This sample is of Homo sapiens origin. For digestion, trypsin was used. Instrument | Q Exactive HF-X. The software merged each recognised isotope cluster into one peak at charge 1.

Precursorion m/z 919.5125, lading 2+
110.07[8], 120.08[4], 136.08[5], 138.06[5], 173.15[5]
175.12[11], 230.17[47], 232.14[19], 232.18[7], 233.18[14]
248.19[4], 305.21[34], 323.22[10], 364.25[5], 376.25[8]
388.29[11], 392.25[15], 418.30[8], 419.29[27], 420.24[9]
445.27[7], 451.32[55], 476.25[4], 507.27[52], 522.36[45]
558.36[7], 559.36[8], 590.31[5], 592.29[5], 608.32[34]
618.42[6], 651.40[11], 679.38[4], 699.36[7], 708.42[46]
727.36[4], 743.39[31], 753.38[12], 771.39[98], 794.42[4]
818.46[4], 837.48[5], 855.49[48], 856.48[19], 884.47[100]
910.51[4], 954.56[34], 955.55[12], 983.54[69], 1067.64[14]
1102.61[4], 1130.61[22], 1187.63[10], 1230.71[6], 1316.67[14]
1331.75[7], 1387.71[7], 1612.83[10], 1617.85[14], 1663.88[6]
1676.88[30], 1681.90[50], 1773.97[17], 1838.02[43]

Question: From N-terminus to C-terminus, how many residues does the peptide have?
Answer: Its length is 11 residues.

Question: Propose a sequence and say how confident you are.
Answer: (+304.21)-SDTYIVFGEAK(+304.21)
ID confidence: 99%

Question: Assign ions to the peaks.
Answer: 451.32 y1; 522.36 y2; 651.40 y3; 708.42 y4; 855.49 y5; 954.56 y6; 1067.64 y7; 1230.71 y8; 1331.75 y9; 392.25 b1; 507.27 b2; 608.32 b3; 771.39 b4; 884.47 b5; 983.54 b6; 1130.61 b7; 1187.63 b8; 1316.67 b9; 1387.71 b10; 837.48 y5-18; 590.31 b3-18; 753.38 b4-18; 364.25 a1; 743.39 a4; 856.48 a5; 955.55 a6; 1102.61 a7; 910.51 precursor-18^2+; 1838.02 precursor; 120.08 imm. F; 136.08 imm. Y; 305.21 whole tag

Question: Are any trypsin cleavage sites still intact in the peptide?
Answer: No.